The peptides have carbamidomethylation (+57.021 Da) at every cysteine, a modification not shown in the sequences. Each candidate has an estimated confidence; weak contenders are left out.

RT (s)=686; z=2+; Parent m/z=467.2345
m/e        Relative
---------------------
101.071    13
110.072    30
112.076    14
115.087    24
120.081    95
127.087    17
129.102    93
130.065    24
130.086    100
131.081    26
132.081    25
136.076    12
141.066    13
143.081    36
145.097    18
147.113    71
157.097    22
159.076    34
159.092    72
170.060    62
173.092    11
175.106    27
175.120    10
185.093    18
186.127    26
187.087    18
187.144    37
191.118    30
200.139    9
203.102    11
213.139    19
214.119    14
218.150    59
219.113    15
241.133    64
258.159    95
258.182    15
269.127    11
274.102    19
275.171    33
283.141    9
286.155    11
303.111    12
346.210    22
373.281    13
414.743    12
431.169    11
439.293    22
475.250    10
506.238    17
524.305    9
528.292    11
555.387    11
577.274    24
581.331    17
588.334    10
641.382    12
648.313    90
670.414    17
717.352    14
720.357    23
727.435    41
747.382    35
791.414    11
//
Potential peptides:
1. WVAACAGAK, probability 99%
Chemical formula: C41H64N12O11S
Mass error: +0.7 ppm
Bond coverage: 8 of 8
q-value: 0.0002
Stretches of unproven order: none
Ions assigned: 130.086 = y1-NH3 | 258.159 = a2 | 129.102 = y1-H2O | 648.313 = y7 | 159.092 = immonium W | 147.113 = y1 | 218.150 = y2 | 747.382 = y8 | 275.171 = y3 | 577.274 = y6 | 346.210 = y4 | 506.238 = y5 | 303.111 = internal AAC | 286.155 = b2 | 200.139 = y2-H2O

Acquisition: Organism of origin: Chlamydomonas reinhardtii. Experimental condition: strain: 21gr (CC-1690, mt+); genotype: wild type; material: cilia. The digestion used trypsin. Mass spectrometer Q Exactive HF, fragmentation HCD.